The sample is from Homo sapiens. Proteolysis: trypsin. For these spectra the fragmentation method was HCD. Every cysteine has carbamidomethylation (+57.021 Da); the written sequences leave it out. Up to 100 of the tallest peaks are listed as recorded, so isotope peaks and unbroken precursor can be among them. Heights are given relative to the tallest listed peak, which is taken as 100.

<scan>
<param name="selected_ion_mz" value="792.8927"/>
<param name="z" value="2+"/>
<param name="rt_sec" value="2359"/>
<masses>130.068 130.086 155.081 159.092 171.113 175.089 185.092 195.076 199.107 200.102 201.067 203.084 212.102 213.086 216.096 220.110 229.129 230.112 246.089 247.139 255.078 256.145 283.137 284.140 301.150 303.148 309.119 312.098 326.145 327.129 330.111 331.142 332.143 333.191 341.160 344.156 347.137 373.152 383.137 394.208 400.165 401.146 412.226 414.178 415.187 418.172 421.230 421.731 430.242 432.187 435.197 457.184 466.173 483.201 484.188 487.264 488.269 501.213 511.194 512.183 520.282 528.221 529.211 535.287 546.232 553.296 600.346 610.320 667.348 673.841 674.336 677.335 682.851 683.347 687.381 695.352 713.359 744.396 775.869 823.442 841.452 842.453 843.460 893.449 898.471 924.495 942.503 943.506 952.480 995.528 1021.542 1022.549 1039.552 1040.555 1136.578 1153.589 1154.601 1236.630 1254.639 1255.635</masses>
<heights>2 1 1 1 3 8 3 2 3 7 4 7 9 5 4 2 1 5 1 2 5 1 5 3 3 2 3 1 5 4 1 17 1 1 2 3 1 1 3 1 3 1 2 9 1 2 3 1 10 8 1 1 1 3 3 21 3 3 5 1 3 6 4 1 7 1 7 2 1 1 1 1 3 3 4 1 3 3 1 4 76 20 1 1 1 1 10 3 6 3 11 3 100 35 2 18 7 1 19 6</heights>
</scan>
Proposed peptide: MAQTNPTPGSLGPWK
Conf.: 99%
Modifications: none | Molecular formula: C70H109N19O21S | Precursor mass error: -3.6 ppm | Cleavages seen: 12 of 14 | Protein's organism: Homo sapiens
Peak annotations:
  130.086 y1-NH3
  155.081 PG internal
  159.092 imm. W
  171.113 LG internal
  175.089 a2
  199.107 PT internal
  200.102 AQ internal
  203.084 b2
  212.102 NP internal
  216.096 TN internal
  230.112 QT internal
  256.145 PW-CO internal
  283.137 AQT-H2O internal
  284.140 PW internal
  301.150 AQT internal
  303.148 a3
  326.145 QTN-H2O internal
  331.142 b3
  332.143 b3 13C
  333.191 y2
  341.160 GPW internal
  344.156 QTN internal
  412.226 y8-H2O++
  414.178 b4-H2O
  421.230 y8++
  421.731 y8++ 13C
  430.242 y3
  432.187 b4
  487.264 y4
  488.269 y4 13C
  520.282 y10++
  528.221 b5-H2O
  529.211 b5-NH3
  546.232 b5
  553.296 PTPGSL internal
  600.346 y5
  682.851 y13-H2O++
  683.347 y13-H2O++ 13C
  687.381 y6
  744.396 y7
  823.442 y8-H2O
  841.452 y8
  842.453 y8 13C
  843.460 y8 13C2
  924.495 y9-H2O
  942.503 y9
  943.506 y9 13C
  1021.542 y10-H2O
  1022.549 y10-H2O 13C
  1039.552 y10
  1040.555 y10 13C
  1136.578 y11-NH3
  1153.589 y11
  1154.601 y11 13C
  1236.630 y12-H2O
  1254.639 y12
  1255.635 y12 13C